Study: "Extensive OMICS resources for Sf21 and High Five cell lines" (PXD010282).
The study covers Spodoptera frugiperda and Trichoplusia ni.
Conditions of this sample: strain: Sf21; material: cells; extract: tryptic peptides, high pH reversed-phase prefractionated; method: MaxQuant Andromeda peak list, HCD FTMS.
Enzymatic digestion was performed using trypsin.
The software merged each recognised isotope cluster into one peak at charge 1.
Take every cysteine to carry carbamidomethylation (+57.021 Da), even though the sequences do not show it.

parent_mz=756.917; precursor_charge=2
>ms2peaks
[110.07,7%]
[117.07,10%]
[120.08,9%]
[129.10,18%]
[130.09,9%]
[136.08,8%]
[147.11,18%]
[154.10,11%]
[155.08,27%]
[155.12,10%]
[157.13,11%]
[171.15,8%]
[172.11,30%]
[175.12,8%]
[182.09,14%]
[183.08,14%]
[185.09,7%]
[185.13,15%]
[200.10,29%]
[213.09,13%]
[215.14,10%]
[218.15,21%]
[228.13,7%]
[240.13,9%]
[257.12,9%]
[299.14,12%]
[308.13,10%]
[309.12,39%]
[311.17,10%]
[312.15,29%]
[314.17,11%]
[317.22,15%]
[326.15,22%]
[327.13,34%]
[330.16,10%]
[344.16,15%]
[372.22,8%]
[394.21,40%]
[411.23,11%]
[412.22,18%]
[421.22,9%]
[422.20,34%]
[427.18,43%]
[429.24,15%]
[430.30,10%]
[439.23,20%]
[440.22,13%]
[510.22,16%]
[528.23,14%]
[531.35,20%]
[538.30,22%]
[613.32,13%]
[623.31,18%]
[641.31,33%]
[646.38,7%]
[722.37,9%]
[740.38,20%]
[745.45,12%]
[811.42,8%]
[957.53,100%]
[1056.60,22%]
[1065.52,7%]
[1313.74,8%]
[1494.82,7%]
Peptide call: QAGSIVPDVDTLVAK
Posterior probability: 99%
Modifications: none
Share of listed intensity explained: 59%
Bond coverage: 12 of 14
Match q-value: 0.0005
Stretches of unproven order: Q1-A2, P7-D8
Fragment ions: 147.11 [y1], 218.15 [y2], 317.22 [y3], 430.30 [y4], 531.35 [y5], 646.38 [y6], 745.45 [y7], 957.53 [y9], 1056.60 [y10], 1313.74 [y13], 200.10 [b2], 257.12 [b3], 344.16 [b4], 129.10 [y1-H2O], 130.09 [y1-NH3], 182.09 [b2-H2O], 183.08 [b2-NH3], 326.15 [b4-H2O], 327.13 [b4-NH3], 439.23 [b5-H2O], 440.22 [b5-NH3], 538.30 [b6-H2O], 1065.52 [b11-H2O], 172.11 [a2], 185.09 [int. PD-CO], 213.09 [int. PD], 215.14 [int. TL], 312.15 [int. VPD], 330.16 [int. DTL], 427.18 [int. PDVD], 528.23 [int. PDVDT], 641.31 [int. PDVDTL]